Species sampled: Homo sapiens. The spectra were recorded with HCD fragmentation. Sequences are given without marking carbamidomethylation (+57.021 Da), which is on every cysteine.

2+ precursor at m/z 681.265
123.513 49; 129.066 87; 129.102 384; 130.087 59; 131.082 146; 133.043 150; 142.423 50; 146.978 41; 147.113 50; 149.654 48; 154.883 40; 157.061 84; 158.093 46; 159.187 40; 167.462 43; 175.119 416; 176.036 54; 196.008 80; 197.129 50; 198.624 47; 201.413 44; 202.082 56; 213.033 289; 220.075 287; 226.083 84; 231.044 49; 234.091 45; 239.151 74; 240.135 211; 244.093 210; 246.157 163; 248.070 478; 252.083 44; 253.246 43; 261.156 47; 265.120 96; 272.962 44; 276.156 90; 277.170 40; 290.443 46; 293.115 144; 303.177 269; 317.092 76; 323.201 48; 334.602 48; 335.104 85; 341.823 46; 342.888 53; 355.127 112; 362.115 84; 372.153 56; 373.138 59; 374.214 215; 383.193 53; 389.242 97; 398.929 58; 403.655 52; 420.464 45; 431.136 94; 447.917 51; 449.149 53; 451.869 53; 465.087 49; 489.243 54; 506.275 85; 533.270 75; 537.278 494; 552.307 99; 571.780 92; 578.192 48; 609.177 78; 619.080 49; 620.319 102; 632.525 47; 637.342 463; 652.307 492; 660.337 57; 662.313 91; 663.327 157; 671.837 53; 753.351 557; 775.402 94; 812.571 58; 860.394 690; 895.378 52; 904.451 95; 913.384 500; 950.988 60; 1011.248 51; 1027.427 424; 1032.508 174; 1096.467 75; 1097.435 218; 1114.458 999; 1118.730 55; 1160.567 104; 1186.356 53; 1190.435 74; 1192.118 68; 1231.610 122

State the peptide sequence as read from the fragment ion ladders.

Charge 2+ and m/z 681.265 put the neutral mass of the precursor at 1360.515 Da.

Reading from the C-terminal end, the y series starts at water plus a proton (19.018):
y1 175.119: +156.101 = R
y2 246.157: +71.038 = A
y3 374.214: +128.057 = Q
y4 537.278: +163.064 = Y
y5 652.307: +115.029 = D
y6 753.351: +101.044 = T
y7 913.384: +160.033 = C(+57.02)
y8 1027.427: +114.043 = N
y9 1114.458: +87.031 = S
The whole peptide (MH+) lies 247.06 above the last y ion, matching perhaps C(+57.02) + S (order unknown)

b series, N-terminal end first, starting from the mass of a proton (1.007):
b2 248.070: +247.063 = perhaps C(+57.02) + S (order unknown)
b3 335.104: +87.034 = S
b4 449.149: +114.045 = N
b5 609.177: +160.028 = C(+57.02)

So far the sequence reads <gap 247.063>SNCTDYQAR, with masses in place of the unread parts.

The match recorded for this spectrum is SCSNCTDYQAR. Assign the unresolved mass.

SC[Carbamidomethyl] accounts for the 247.063 gap (calc. 247.063).
Whole peptide: calculated 1360.514 Da, measured 1360.515.

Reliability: secure, 99%
Annotation: 175.119 [y1], 246.157 [y2], 374.214 [y3], 537.278 [y4], 652.307 [y5], 753.351 [y6], 913.384 [y7], 1027.427 [y8], 1114.458 [y9], 248.070 [b2], 335.104 [b3], 449.149 [b4], 609.177 [b5], 158.093 [y1-NH3], 895.378 [y7-H2O], 1097.435 [y9-NH3], 317.092 [b3-H2O], 431.136 [b4-H2O], 220.075 [a2], 202.082 [internal-SN], 362.115 [internal-CSN], 133.043 [immonium C(cam)]